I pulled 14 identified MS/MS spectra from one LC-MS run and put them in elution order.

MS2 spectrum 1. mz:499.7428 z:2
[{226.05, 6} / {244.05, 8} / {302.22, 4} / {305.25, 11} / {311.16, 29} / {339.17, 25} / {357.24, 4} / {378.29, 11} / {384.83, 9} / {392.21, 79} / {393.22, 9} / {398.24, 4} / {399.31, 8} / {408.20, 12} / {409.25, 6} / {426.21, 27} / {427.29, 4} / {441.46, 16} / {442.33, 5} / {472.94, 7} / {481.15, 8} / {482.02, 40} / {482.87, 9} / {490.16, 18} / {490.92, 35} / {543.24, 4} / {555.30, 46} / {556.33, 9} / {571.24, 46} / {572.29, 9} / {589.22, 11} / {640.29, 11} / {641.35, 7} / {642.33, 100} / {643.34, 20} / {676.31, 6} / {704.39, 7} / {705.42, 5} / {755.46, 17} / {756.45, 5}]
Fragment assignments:
305.25,y3 +SAK
392.21,y4 +S
555.30,y5 +Y
642.33,y6 +S
755.46,y7 +I
378.29,y7(2+)
244.05,b2 +EN
357.24,b3 +I
226.05,b2-18
339.17,b3-18
426.21,b4-18
589.22,b5-18
676.31,b6-18
490.92,prec-18(2+)
393.22,y4 isotope
556.33,y5 isotope
643.34,y6 isotope
756.45,y7 isotope
Rank 1: ENISYSSAK
Confidence in the match: 0.99
Lower-ranked matches: -
Modifications: none | Formula: C42H67N11O17 | Precursor error: -0.6 ppm | Matched intensity: 61% | Measured neutral mass: 997.471 Da

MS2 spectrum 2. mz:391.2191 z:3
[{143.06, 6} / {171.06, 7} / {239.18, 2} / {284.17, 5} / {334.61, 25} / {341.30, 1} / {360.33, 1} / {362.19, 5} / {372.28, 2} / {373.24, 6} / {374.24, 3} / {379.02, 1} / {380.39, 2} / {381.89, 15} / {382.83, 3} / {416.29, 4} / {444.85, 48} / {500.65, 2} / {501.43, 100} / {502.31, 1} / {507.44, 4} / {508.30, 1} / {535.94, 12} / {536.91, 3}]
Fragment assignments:
416.29,y8(2+)
444.85,y9(2+) +G
501.43,y10(2+) +I
171.06,b2 +GI
284.17,b3 +I
143.06,a2
334.61,y10(3+) or b8-18(2+)
Rank 1: GIIGASEGSKPR
Confidence in the match: 0.90
Lower-ranked matches: -
Modifications: none | Formula: C49H86N16O17 | Precursor error: -0.2 ppm | Matched intensity: 75% | Measured neutral mass: 1170.635 Da

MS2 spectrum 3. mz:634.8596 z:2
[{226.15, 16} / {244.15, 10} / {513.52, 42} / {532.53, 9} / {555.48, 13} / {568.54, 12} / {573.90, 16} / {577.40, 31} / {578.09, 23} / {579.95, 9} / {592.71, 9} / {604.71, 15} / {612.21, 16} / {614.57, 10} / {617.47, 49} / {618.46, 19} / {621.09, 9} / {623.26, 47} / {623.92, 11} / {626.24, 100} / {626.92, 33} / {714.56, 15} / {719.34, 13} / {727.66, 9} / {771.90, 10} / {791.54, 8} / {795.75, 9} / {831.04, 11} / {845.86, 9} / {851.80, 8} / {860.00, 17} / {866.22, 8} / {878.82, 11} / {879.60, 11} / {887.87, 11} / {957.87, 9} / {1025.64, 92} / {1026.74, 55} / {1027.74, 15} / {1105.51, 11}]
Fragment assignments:
714.56,y6
1025.64,y9 +PTI
577.40,y10(2+) +K
555.48,b5
226.15,b2-18 or y2-18
244.15,b2 or y2
513.52,y9(2+) or b9(2+)
568.54,y10-18(2+) or y5-17
626.24,prec-18(2+)
1026.74,y9 isotope
Rank 1: DKPTIEEVLPK
Confidence in the match: 0.90
Lower-ranked matches: -
Modifications: none | Formula: C57H97N13O19 | Precursor error: +1.8 ppm | Matched intensity: 46% | Measured neutral mass: 1267.705 Da

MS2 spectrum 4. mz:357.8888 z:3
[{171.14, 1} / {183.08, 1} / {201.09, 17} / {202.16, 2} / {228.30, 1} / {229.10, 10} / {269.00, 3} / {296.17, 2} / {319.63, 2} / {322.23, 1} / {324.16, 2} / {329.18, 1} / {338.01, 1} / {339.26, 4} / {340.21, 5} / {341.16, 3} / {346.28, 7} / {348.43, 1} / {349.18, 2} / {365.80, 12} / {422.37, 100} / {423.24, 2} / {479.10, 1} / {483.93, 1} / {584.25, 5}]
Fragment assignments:
365.80,y6(2+)
422.37,y7(2+) +L
229.10,b2 +DL
324.16,b3-18
201.09,a2
Rank 1: DLLNISLRK
Confidence in the match: 0.90
Lower-ranked matches: -
Modifications: none | Formula: C47H86N14O14 | Precursor error: -0.2 ppm | Matched intensity: 75% | Measured neutral mass: 1070.645 Da

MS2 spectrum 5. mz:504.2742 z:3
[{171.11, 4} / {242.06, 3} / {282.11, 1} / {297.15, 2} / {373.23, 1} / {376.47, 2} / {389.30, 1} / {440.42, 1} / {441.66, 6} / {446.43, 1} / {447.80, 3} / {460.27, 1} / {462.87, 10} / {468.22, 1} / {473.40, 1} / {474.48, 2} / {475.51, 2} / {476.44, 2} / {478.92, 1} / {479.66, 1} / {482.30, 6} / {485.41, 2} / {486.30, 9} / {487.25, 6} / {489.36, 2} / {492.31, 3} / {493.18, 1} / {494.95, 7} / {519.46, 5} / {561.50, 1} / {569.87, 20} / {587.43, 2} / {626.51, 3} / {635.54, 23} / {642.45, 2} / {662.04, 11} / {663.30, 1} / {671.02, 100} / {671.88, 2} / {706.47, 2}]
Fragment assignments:
462.87,y8(2+)
519.46,y9(2+) +L
635.54,y11(2+) +MT
671.02,y12(2+) +A
447.80,y12(3+)
485.41,y13(3+) +L
171.11,b2 +GL
242.06,b3 +A
587.43,b6 +MTL
662.04,y12-18(2+)
Rank 1: GLAMTLGDLQHVQK
Confidence in the match: 0.90
Lower-ranked matches: -
Modifications: none | Formula: C65H111N19O20S | Precursor error: +2.3 ppm | Matched intensity: 64% | Measured neutral mass: 1509.801 Da

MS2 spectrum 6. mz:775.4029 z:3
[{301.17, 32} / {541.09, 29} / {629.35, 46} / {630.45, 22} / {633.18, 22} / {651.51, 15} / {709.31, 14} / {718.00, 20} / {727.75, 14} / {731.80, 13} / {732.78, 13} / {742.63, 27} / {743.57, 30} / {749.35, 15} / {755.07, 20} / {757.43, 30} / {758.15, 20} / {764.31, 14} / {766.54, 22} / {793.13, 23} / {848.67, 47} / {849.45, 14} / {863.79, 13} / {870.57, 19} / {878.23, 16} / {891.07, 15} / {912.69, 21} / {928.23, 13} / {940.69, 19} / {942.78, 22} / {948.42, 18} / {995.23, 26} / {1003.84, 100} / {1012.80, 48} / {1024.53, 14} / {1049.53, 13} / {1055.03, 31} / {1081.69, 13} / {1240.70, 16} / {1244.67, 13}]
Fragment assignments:
301.17,y3 +PGK
629.35,y7
742.63,y8 +I
870.57,y9 +Q
541.09,y11(2+) +PL
878.23,y17(2+)
942.78,y18(2+) +E
1049.53,y20(2+) +NV
1244.67,b11
727.75,b13(2+) +PL
848.67,b15(2+) +QI
912.69,b17(2+) +GA
1012.80,b19(2+) +SI
1003.84,b19-18(2+)
630.45,y7 isotope
Rank 1: INNVEKADMNDPLQIGASIPGK
Confidence in the match: 0.90
Lower-ranked matches: -
Modifications: none | Formula: C99H166N28O34S | Precursor error: +1.1 ppm | Matched intensity: 51% | Measured neutral mass: 2323.187 Da

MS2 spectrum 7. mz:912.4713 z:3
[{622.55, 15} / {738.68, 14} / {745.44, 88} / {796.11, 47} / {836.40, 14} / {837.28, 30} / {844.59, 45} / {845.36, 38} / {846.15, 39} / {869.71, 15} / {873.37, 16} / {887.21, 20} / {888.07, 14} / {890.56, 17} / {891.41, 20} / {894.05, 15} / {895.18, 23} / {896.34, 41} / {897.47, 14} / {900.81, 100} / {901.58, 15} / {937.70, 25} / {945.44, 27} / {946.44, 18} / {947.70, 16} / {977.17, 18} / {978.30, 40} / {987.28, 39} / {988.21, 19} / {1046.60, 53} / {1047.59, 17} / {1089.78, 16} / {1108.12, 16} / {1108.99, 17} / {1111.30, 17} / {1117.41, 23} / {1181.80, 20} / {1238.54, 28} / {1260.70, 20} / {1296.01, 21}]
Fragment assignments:
745.44,y6
844.59,y7 +V
945.44,y8 +T
1046.60,y9 +T
1260.70,y11 +DV
738.68,b13(2+)
796.11,b14(2+) +D
896.34,b16(2+) +VT
1117.41,b20(2+)
1181.80,b21(2+) +E
887.21,b16-18(2+)
937.70,b17-18(2+)
987.28,b18-18(2+)
1108.12,b20-18(2+)
1047.59,y9 isotope
Rank 1: LAQDLYNDRATLTDVTTVNQEINK
Confidence in the match: 0.90
Lower-ranked matches: -
Modifications: none | Formula: C116H191N33O43 | Precursor error: +5.4 ppm | Matched intensity: 45% | Measured neutral mass: 2734.392 Da

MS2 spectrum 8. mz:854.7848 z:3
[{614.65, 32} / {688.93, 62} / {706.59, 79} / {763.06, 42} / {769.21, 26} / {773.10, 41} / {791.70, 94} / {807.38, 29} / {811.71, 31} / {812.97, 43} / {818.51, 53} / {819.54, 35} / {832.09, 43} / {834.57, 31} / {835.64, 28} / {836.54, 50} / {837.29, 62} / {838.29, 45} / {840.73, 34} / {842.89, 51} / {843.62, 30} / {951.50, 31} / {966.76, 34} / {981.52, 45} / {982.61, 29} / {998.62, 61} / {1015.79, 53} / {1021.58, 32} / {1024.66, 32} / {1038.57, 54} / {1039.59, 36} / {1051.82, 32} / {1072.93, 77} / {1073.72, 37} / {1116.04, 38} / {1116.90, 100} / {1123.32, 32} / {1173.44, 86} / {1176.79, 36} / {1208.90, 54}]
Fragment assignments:
818.51,y8
981.52,y9 +Y
1038.57,y10 +G
614.65,b12(2+)
706.59,b14(2+) +IA
763.06,b15(2+) +I
791.70,b16(2+) +G
1072.93,b21(2+)
1116.04,b22(2+) +S
1173.44,b23(2+) +N
1208.90,b24(2+) +A
819.54,y8 isotope
982.61,y9 isotope
Rank 1: LGINSDKEVTGIIAIGYGENVSNAK
Confidence in the match: 0.90
Lower-ranked matches: -
Modifications: none | Formula: C111H184N30O39 | Precursor error: -0.4 ppm | Matched intensity: 39% | Measured neutral mass: 2561.333 Da

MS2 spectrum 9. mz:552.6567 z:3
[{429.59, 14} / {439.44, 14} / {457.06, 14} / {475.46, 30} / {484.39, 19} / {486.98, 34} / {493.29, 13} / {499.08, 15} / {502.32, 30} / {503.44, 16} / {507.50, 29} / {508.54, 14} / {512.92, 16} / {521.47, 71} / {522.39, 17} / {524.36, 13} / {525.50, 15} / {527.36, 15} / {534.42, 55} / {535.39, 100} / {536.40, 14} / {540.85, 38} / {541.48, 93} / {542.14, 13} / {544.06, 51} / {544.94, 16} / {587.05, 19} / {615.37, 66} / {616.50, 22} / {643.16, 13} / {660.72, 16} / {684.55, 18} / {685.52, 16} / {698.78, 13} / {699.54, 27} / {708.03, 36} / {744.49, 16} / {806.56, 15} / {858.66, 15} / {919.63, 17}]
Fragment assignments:
502.32,y4
615.37,y5 +I
744.49,y6 +E
858.66,y7 +N
486.98,y8(2+) +N
587.05,y10(2+) +SL
708.03,y12(2+) +LE
484.39,b4
684.55,b6 +SL
457.06,b8(2+) +NN
521.47,b9(2+) +E
616.50,y5 isotope
Rank 1: IKLESLNNEIELLK
Confidence in the match: 0.99
Lower-ranked matches: -
Modifications: none | Formula: C74H130N18O24 | Precursor error: -1.4 ppm | Matched intensity: 33% | Protein match: Chromosome partition protein Smc (smc, A0AB74R098) | Position in protein: 372-385 | Species: Clostridioides difficile | Measured neutral mass: 1654.948 Da

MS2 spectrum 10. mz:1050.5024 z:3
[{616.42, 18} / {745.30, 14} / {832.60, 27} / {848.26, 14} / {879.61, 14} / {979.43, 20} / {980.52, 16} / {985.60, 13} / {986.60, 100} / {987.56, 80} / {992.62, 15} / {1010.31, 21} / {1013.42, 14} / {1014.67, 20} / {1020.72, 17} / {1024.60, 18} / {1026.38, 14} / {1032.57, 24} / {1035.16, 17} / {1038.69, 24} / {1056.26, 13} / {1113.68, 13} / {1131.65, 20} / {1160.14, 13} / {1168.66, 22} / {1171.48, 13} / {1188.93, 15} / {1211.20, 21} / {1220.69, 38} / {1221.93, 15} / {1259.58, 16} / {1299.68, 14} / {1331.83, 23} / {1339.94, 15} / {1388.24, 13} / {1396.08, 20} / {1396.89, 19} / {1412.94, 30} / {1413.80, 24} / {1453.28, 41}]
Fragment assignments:
616.42,y6
745.30,y7 +E
832.60,y8 +S
979.43,y9 +M(ox)
1220.69,y12 +GIA
1010.31,y20(2+)
1131.65,b11
1299.68,b13 +PA
1412.94,b14 +I
1331.83,b27(2+)
1032.57,y10-18
1113.68,b11-18
1396.08,y28(2+) or b28(2+)
980.52,y9 isotope
1413.80,b14 isotope
Rank 1: VIM(ox)IGDGINDSPAISESDVGIAM(ox)SEGAEIAR
Confidence in the match: 0.90
Lower-ranked matches: -
Modifications: oxidation on M3 and oxidation on M23 | Formula: C130H217N35O51S2 | Precursor error: -1.6 ppm | Matched intensity: 36% | Protein match: Cd(2+)-exporting ATPase (copA_2, A0AB74R8D6) | Position in protein: 583-613 | Species: Clostridioides difficile | Measured neutral mass: 3148.485 Da

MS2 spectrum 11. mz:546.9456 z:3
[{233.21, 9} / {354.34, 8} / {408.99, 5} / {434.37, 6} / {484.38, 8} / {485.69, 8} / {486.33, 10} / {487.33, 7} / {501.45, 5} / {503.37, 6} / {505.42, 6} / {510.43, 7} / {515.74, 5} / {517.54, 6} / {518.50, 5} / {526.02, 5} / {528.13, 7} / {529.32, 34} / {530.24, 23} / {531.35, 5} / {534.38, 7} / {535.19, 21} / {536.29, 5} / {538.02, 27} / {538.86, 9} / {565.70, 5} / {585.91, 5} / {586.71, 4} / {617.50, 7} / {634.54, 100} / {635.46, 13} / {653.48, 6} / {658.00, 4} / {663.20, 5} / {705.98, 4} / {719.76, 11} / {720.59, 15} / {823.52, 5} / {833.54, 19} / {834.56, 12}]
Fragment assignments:
823.52,y6
485.69,y7(2+) +M(ox)
585.91,y9(2+) +SI
634.54,y10(2+) +P
Rank 1: EEIPSIM(ox)FQM(ox)LLR
Confidence in the match: 0.90
Lower-ranked matches: -
Modifications: oxidation on M7 and oxidation on M10 | Formula: C72H119N17O22S2 | Precursor error: -0.4 ppm | Matched intensity: 26% | Measured neutral mass: 1637.815 Da

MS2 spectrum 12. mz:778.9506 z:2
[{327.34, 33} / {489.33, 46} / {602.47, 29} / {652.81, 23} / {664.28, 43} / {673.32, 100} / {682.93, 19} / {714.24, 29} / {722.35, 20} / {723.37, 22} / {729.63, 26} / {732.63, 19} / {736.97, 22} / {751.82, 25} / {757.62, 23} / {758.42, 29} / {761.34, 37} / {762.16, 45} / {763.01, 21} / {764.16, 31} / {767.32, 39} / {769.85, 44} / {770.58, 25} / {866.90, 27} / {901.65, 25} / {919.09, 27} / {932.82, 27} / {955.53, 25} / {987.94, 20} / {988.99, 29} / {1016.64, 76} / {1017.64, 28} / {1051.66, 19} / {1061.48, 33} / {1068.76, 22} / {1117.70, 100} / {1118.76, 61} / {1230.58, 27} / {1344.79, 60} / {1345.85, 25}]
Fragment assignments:
489.33,y5
602.47,y6 +L
901.65,y9 +DIA
1016.64,y10 +D
1117.70,y11 +T
1344.79,y13 +NL
327.34,b3 +IVN
955.53,b9
1068.76,b10 +L
1051.66,b10-17
673.32,y7 or y13(2+)
769.85,prec-18(2+)
1017.64,y10 isotope
1118.76,y11 isotope
1345.85,y13 isotope
Rank 1: IVNLTDDIALSLAAK
Confidence in the match: 0.99
Lower-ranked matches: -
Modifications: none | Formula: C69H121N17O23 | Precursor error: +2.9 ppm | Matched intensity: 50% | Measured neutral mass: 1555.887 Da

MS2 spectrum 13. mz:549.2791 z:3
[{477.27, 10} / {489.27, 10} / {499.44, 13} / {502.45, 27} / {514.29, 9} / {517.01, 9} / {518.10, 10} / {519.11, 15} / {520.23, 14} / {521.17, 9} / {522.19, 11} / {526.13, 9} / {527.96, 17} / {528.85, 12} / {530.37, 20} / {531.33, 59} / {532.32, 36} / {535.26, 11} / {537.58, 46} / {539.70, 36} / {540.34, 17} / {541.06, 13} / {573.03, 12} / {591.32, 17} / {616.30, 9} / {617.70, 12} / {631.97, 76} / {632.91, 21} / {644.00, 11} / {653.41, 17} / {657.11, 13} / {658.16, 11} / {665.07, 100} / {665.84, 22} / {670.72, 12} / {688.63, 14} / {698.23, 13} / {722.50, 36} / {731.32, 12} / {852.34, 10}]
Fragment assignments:
502.45,y4
731.32,y11(2+)
591.32,b5
852.34,b7 +FN
573.03,b9(2+) +YE
Rank 1: ALENYFNYETLIR
Confidence in the match: 0.90
Lower-ranked matches: -
Modifications: none | Formula: C76H112N18O23 | Precursor error: +0.4 ppm | Matched intensity: 9% | Protein match: Small ribosomal subunit protein uS9 (rpsI, Q18CJ5) | Position in protein: 34-46 | Species: Clostridioides difficile | Measured neutral mass: 1644.815 Da

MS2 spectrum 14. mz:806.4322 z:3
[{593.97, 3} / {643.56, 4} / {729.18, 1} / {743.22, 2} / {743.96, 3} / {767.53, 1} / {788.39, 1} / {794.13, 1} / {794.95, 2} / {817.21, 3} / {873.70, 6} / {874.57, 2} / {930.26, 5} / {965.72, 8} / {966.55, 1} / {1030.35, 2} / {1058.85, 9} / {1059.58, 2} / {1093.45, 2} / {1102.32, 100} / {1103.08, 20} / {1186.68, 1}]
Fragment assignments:
1186.68,y11
593.97,y11(2+)
643.56,y12(2+) +V
817.21,y15(2+) +FAE
873.70,y16(2+) +L
930.26,y17(2+) +L
965.72,y18(2+) +A
1030.35,y19(2+) +E
1058.85,y20(2+) +G
1102.32,y21(2+) +S
Rank 1: TISGEALLFAEVPEKGELGEISK
Confidence in the match: 0.90
Lower-ranked matches: -
Modifications: none | Formula: C108H177N25O37 | Precursor error: +0.4 ppm | Matched intensity: 79% | Measured neutral mass: 2416.275 Da

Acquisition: The biological source of the sample is Clostridioides difficile 050-P50-2011. The sample: material: cells (cytoplasmic proteome); genotype: wild type; treatment: low iron; dose: 0.2 µM iron; time: exponential growth phase; medium: Clostridium difficile minimal medium (CDMM). Proteins were digested with trypsin. These are CID spectra acquired on LTQ Orbitrap Elite. Fragment tolerance: 0.5 m/z.